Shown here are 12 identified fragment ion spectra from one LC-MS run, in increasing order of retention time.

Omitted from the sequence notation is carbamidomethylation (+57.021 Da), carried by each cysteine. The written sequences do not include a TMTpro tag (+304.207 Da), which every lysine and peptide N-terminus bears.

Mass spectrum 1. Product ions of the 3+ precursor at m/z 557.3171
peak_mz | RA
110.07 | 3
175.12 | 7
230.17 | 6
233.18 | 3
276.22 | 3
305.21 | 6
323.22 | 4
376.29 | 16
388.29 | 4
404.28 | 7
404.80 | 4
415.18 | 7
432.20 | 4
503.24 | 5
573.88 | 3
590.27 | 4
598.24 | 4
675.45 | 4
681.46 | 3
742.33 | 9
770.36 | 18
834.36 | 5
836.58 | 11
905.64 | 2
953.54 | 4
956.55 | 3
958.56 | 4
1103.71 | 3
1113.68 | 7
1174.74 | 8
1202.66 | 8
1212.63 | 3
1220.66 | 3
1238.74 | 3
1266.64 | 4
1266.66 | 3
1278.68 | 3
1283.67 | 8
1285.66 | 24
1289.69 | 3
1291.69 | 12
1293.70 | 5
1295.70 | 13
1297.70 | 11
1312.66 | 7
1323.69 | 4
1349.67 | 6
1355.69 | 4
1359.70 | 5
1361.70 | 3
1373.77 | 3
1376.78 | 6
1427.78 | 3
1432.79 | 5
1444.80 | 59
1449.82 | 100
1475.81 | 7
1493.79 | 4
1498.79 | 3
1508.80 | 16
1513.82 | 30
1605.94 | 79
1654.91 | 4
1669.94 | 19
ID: VKPM(ox)SAPCR
How sure: very likely
Backbone bonds with an ion: 6 of 8
Fragment annotation: 175.12: y1+; 432.20: y3+; 503.24: y4+; 590.27: y5+; 834.36: y7+; 1266.66: y8+; 404.28: b1+; 836.58: b2+; 1238.74: b6+; 415.18: y3-NH3+; 770.36: y7-CH4SO+; 1202.66: y8-CH4SO+; 1103.71: b5-CH4SO+; 1174.74: b6-CH4SO+; 376.29: a1+; 905.64: a3+; 1669.94: parent+; 305.21: intact tag

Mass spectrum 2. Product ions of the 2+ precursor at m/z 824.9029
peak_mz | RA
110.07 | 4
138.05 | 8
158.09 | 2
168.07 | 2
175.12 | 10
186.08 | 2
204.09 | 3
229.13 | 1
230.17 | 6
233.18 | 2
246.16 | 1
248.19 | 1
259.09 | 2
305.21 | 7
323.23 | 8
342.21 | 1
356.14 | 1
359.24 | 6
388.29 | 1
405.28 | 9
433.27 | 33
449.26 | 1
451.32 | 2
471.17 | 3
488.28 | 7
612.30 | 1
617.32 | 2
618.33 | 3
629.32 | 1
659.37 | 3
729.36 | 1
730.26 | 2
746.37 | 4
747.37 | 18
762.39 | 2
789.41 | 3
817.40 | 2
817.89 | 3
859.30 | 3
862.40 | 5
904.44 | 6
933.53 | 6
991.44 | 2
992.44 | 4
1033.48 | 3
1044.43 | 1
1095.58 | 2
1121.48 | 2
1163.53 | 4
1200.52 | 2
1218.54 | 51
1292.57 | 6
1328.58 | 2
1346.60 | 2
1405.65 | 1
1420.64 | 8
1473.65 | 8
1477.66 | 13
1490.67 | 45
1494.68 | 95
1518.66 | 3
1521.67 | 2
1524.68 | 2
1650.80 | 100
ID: QPEEDEEELAR
How sure: very likely
Backbone bonds with an ion: 8 of 10
Fragment annotation: 175.12: y1+; 246.16: y2+; 359.24: y3+; 488.28: y4+; 617.32: y5+; 746.37: y6+; 433.27: b1+; 659.37: b3+; 158.09: y1-NH3+; 229.13: y2-NH3+; 342.21: y3-NH3+; 405.28: a1+; 305.21: intact tag

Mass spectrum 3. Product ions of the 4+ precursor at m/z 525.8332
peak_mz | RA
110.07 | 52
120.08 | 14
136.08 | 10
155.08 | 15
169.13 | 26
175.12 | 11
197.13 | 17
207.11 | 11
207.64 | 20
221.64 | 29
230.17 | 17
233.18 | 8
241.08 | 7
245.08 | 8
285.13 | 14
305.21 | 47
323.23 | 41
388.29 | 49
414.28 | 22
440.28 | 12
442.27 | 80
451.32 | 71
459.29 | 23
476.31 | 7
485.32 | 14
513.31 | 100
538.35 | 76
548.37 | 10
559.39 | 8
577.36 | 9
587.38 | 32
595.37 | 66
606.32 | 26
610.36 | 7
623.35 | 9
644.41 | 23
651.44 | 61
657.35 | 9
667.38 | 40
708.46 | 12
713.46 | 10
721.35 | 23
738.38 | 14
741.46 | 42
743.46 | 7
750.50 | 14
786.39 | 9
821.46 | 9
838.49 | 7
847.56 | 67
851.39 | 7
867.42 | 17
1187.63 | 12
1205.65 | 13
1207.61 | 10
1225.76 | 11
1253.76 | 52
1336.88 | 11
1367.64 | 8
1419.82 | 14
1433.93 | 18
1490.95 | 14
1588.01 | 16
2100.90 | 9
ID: HAPGPGKPVLSK
How sure: near certain
Backbone bonds with an ion: 11 of 11
Fragment annotation: 451.32: y1+; 538.35: y2+; 651.44: y3+; 750.50: y4+; 847.56: y5+; 1336.88: y7+; 1433.93: y8+; 1490.95: y9+; 1588.01: y10+; 442.27: b1+; 221.64: b1++; 513.31: b2+; 610.36: b3+; 667.38: b4+; 821.46: b6+; 1253.76: b7+; 414.28: a1+; 485.32: a2+; 1225.76: a7+; 155.08: internal-PG; 169.13: internal-PV-CO; 197.13: internal-PV; 587.38: internal-PGK; 644.41: internal-GPGK; 741.46: internal-PGPGK; 110.07: imm H; 305.21: intact tag

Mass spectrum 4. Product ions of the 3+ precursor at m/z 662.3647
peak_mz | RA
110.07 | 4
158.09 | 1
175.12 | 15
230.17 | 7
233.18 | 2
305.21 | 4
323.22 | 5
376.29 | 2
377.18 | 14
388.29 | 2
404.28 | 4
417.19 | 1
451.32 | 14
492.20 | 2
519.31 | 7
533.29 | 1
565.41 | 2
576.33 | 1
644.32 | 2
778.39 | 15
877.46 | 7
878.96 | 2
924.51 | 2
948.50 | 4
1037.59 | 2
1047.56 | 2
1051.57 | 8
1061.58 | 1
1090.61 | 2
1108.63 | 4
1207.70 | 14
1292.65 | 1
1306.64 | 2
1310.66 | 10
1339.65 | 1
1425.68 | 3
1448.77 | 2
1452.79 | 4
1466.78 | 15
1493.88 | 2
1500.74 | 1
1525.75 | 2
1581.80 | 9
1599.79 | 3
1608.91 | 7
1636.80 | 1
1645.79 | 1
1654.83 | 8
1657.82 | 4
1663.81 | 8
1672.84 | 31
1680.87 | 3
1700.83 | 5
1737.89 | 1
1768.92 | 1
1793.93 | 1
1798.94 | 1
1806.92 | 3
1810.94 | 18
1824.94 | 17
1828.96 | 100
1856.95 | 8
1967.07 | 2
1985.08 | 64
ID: VDGSDVALKDSDR
How sure: near certain
Backbone bonds with an ion: 10 of 12
Fragment annotation: 175.12: y1+; 377.18: y3+; 492.20: y4+; 924.51: y5+; 1037.59: y6+; 1108.63: y7+; 1207.70: y8+; 1466.78: y11+; 1581.80: y12+; 404.28: b1+; 519.31: b2+; 576.33: b3+; 778.39: b5+; 877.46: b6+; 948.50: b7+; 1061.58: b8+; 1493.88: b9+; 1608.91: b10+; 158.09: y1-NH3+; 1448.77: y11-H2O+; 1793.93: b12-NH3+; 376.29: a1+; 1985.08: parent+; 305.21: intact tag

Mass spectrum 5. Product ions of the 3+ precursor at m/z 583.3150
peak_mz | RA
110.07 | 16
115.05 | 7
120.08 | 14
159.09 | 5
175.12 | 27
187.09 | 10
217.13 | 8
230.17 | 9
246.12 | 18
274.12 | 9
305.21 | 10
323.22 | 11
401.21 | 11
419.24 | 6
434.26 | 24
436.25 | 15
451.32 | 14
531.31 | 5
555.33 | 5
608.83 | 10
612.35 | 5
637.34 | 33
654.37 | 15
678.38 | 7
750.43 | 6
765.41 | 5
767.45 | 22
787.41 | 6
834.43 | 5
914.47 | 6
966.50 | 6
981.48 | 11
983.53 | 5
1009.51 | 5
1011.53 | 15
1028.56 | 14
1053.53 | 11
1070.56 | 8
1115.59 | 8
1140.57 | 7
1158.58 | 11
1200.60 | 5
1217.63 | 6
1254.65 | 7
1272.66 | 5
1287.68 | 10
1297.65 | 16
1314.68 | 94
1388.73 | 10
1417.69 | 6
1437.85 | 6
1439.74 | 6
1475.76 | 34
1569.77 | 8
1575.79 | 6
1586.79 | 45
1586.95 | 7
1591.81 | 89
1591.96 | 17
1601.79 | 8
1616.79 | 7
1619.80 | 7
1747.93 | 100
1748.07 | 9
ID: EPFSSEIPRPER
How sure: near certain
Backbone bonds with an ion: 8 of 11
Fragment annotation: 175.12: y1+; 401.21: y3+; 654.37: y5+; 767.45: y6+; 983.53: y8+; 1070.56: y9+; 1217.63: y10+; 1314.68: y11+; 434.26: b1+; 531.31: b2+; 678.38: b3+; 765.41: b4+; 981.48: b6+; 787.41: b11++; 637.34: y5-NH3+; 750.43: y6-NH3+; 966.50: y8-NH3+; 1053.53: y9-NH3+; 1200.60: y10-NH3+; 1297.65: y11-NH3+; 834.43: b5-H2O+; 1747.93: parent+; 120.08: imm F; 305.21: intact tag

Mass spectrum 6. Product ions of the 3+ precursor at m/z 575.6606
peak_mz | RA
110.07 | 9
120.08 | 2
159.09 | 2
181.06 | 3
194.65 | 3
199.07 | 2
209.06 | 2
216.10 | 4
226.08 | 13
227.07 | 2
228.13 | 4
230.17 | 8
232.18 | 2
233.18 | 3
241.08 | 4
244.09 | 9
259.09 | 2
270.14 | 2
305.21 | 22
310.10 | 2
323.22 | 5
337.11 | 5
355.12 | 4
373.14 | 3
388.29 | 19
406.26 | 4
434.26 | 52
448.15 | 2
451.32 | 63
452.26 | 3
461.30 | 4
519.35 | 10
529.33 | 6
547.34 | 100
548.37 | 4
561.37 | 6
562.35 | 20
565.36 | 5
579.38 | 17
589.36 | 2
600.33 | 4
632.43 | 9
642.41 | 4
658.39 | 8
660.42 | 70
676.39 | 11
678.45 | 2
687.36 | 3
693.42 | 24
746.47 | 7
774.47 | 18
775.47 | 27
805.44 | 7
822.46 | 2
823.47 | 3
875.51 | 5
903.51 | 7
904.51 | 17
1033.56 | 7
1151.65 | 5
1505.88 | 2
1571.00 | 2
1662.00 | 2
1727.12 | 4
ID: ELLNEENQK
How sure: near certain
Backbone bonds with an ion: 8 of 8
Fragment annotation: 451.32: y1+; 579.38: y2+; 693.42: y3+; 822.46: y4+; 434.26: b1+; 547.34: b2+; 660.42: b3+; 774.47: b4+; 903.51: b5+; 561.37: y2-H2O+; 562.35: y2-NH3+; 676.39: y3-NH3+; 805.44: y4-NH3+; 529.33: b2-H2O+; 642.41: b3-H2O+; 406.26: a1+; 519.35: a2+; 632.43: a3+; 746.47: a4+; 875.51: a5+; 216.10: internal-NE-CO; 226.08: internal-NE-H2O; 228.13: internal-LN; 241.08: internal-EE-H2O; 244.09: internal-NE; 259.09: internal-EE; 355.12: internal-NEE-H2O; 373.14: internal-NEE; 305.21: intact tag

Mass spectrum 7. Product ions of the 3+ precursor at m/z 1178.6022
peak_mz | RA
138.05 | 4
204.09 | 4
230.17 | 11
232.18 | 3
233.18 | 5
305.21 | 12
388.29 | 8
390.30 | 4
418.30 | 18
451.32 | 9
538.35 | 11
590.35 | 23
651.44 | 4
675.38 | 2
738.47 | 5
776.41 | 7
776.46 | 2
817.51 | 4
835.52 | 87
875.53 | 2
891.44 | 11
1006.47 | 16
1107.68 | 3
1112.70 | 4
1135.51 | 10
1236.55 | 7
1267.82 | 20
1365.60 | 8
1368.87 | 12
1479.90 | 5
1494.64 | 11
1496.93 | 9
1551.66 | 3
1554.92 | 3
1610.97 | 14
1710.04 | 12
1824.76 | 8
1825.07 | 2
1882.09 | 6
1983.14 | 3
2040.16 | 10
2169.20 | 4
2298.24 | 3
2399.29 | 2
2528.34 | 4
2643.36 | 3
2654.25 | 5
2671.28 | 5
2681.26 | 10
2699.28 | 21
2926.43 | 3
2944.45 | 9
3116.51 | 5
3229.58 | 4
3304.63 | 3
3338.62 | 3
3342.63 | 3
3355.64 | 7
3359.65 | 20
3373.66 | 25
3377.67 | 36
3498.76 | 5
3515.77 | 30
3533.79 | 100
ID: IGDGEDDETEEGTGDVNQTKPSLSK
How sure: near certain
Backbone bonds with an ion: 22 of 24
Fragment annotation: 451.32: y1+; 538.35: y2+; 651.44: y3+; 738.47: y4+; 835.52: y5+; 1267.82: y6+; 1368.87: y7+; 1496.93: y8+; 1610.97: y9+; 1710.04: y10+; 1825.07: y11+; 1882.09: y12+; 1983.14: y13+; 2040.16: y14+; 2169.20: y15+; 2298.24: y16+; 2399.29: y17+; 2528.34: y18+; 2643.36: y19+; 2944.45: y22+; 3116.51: y24+; 418.30: b1+; 590.35: b3+; 776.41: b5+; 891.44: b6+; 1006.47: b7+; 1135.51: b8+; 1236.55: b9+; 1365.60: b10+; 1494.64: b11+; 1551.66: b12+; 1824.76: b15+; 2699.28: b20+; 817.51: y5-H2O+; 1479.90: y8-NH3+; 2926.43: y22-H2O+; 2681.26: b20-H2O+; 390.30: a1+; 2671.28: a20+; 3533.79: parent+; 776.46: internal-NQTK; 305.21: intact tag

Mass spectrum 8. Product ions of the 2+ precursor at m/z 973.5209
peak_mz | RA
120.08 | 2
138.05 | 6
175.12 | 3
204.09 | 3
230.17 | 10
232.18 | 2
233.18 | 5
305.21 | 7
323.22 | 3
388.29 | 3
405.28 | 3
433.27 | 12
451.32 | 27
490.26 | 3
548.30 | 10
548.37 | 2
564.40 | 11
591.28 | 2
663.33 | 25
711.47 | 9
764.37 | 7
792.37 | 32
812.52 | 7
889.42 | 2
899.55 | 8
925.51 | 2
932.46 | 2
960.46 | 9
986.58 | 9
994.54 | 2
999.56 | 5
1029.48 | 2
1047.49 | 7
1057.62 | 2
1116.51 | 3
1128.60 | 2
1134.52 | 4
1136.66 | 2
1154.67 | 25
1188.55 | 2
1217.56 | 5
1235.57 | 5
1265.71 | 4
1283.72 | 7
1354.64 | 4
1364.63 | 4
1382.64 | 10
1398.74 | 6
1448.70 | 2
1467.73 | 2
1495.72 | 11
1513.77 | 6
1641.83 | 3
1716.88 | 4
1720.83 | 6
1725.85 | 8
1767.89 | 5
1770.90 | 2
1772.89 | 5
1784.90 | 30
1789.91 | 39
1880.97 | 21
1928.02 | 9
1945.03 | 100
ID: QDDEPASSTFIK
How sure: near certain
Backbone bonds with an ion: 11 of 11
Fragment annotation: 451.32: y1+; 564.40: y2+; 711.47: y3+; 812.52: y4+; 899.55: y5+; 986.58: y6+; 1057.62: y7+; 1154.67: y8+; 1283.72: y9+; 1398.74: y10+; 1513.77: y11+; 433.27: b1+; 548.30: b2+; 663.33: b3+; 792.37: b4+; 889.42: b5+; 960.46: b6+; 1047.49: b7+; 1134.52: b8+; 1235.57: b9+; 1382.64: b10+; 1495.72: b11+; 1136.66: y8-H2O+; 1265.71: y9-H2O+; 1029.48: b7-H2O+; 1116.51: b8-H2O+; 1217.56: b9-H2O+; 1364.63: b10-H2O+; 405.28: a1+; 764.37: a4+; 932.46: a6+; 1354.64: a10+; 1467.73: a11+; 591.28: internal-PASSTF; 120.08: imm F; 305.21: intact tag

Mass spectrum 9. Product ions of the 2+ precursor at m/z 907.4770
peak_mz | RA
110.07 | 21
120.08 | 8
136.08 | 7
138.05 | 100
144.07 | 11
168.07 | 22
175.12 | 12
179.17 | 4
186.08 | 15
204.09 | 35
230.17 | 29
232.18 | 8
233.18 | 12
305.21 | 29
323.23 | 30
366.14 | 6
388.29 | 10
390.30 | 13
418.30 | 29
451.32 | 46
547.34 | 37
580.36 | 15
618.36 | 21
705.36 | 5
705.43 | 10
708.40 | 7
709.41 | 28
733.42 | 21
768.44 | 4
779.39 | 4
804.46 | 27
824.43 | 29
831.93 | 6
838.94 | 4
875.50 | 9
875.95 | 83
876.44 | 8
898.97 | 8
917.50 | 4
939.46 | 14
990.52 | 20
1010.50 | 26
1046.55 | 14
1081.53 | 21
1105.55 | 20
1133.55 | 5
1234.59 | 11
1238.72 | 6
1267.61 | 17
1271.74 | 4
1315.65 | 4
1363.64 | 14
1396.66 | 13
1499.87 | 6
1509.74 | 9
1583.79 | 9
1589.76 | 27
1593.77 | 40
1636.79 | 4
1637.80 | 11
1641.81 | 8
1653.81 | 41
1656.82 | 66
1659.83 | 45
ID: LEWAADDEEK
How sure: near certain
Backbone bonds with an ion: 9 of 9
Fragment annotation: 451.32: y1+; 580.36: y2+; 709.41: y3+; 824.43: y4+; 939.46: y5+; 1010.50: y6+; 1081.53: y7+; 1267.61: y8+; 1396.66: y9+; 418.30: b1+; 547.34: b2+; 733.42: b3+; 804.46: b4+; 875.50: b5+; 990.52: b6+; 1105.55: b7+; 1234.59: b8+; 1363.64: b9+; 390.30: a1+; 705.43: a3+; 898.97: parent-NH3++; 305.21: intact tag

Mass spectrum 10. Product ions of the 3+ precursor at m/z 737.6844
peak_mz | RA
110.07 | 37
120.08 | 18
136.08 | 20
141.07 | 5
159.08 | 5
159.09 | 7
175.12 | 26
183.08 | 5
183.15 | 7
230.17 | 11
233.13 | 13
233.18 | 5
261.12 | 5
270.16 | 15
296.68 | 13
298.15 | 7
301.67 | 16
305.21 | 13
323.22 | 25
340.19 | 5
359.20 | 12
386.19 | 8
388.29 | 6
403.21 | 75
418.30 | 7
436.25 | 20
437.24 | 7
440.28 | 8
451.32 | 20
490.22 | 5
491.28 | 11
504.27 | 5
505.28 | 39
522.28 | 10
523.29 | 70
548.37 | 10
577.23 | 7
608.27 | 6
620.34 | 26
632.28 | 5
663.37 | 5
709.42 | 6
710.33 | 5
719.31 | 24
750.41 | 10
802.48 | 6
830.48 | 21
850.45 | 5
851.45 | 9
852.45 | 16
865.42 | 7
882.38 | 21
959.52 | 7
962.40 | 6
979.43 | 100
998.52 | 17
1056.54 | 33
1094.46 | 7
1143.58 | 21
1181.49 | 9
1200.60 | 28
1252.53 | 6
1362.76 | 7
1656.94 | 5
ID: MSPPLEASDPYSNDPMR
How sure: near certain
Backbone bonds with an ion: 13 of 16
Fragment annotation: 175.12: y1+; 403.21: y3+; 632.28: y5+; 719.31: y6+; 882.38: y7+; 979.43: y8+; 490.22: y8++; 1094.46: y9+; 1181.49: y10+; 1252.53: y11+; 436.25: b1+; 523.29: b2+; 620.34: b3+; 830.48: b5+; 959.52: b6+; 386.19: y3-NH3+; 962.40: y8-NH3+; 505.28: b2-H2O+; 802.48: a5+; 141.07: internal-AS-H2O; 159.08: internal-AS; 233.13: internal-PY-CO; 261.12: internal-PY; 340.19: internal-PLE; 437.24: internal-PPLE; 577.23: internal-PYSND; 136.08: imm Y; 305.21: intact tag

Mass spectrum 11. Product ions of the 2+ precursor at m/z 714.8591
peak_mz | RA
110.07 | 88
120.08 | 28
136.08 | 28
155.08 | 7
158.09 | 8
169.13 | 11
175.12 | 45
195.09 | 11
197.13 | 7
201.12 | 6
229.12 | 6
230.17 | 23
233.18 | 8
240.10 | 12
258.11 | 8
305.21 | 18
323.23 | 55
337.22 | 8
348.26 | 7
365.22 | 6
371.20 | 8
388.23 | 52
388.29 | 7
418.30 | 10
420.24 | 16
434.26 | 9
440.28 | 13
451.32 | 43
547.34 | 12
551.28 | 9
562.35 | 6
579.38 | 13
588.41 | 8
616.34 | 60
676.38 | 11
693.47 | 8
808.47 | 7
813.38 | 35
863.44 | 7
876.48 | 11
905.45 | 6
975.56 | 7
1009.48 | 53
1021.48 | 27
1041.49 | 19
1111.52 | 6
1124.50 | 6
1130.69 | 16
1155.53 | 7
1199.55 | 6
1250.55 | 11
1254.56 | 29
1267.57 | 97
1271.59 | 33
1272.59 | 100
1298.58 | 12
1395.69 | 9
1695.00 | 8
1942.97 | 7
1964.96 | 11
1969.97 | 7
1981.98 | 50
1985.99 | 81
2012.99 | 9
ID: DMFDLDNVR
How sure: near certain
Backbone bonds with an ion: 6 of 8
Fragment annotation: 175.12: y1+; 388.23: y3+; 616.34: y5+; 1009.48: y8+; 420.24: b1+; 551.28: b2+; 813.38: b4+; 1041.49: b6+; 1155.53: b7+; 158.09: y1-NH3+; 371.20: y3-NH3+; 120.08: imm F; 305.21: intact tag

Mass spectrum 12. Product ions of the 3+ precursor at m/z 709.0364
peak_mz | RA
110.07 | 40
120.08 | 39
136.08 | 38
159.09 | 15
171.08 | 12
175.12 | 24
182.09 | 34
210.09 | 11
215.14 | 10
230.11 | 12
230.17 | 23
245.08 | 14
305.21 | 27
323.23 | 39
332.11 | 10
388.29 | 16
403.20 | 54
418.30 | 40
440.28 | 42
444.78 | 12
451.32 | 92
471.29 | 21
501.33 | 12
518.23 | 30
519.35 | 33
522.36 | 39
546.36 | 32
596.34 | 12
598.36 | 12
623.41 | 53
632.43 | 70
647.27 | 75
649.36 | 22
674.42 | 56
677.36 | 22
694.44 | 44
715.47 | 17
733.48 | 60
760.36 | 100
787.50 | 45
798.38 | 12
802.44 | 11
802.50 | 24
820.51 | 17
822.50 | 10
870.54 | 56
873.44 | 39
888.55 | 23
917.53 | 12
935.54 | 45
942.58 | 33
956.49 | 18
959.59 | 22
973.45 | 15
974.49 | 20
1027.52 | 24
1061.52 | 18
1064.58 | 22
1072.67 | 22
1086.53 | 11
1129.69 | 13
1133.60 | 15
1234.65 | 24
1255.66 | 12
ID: LTLTSDESTLIEDGNGR
How sure: near certain
Backbone bonds with an ion: 14 of 16
Fragment annotation: 175.12: y1+; 403.20: y4+; 518.23: y5+; 647.27: y6+; 760.36: y7+; 873.44: y8+; 974.49: y9+; 1061.52: y10+; 418.30: b1+; 519.35: b2+; 632.43: b3+; 733.48: b4+; 820.51: b5+; 935.54: b6+; 1064.58: b7+; 956.49: y9-H2O+; 501.33: b2-H2O+; 715.47: b4-H2O+; 802.50: b5-H2O+; 917.53: b6-H2O+; 1133.60: b8-H2O+; 1234.65: b9-H2O+; 215.14: internal-TL; 245.08: internal-DE; 332.11: internal-SDE; 305.21: intact tag
Probably co-isolated: IQQLTALGATQATAK (3+), giving 451.32: y1+; 522.36: y2+; 546.36: b2+; 623.41: y3+; 674.42: b3+; 694.44: y4+; 787.50: b4+; 822.50: y5+; 888.55: b5+; 959.59: b6+; 1072.67: b7+; 1129.69: b8+

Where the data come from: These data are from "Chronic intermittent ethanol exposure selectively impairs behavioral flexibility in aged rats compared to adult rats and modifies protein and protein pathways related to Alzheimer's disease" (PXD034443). Sample from Rattus norvegicus. Experimental condition: material: hippocampus; time: young adult (8 weeks old at start); tmt mix: ethanol gavage and water gavage rats; fraction: 18. Protease: trypsin. Run on Q Exactive HF.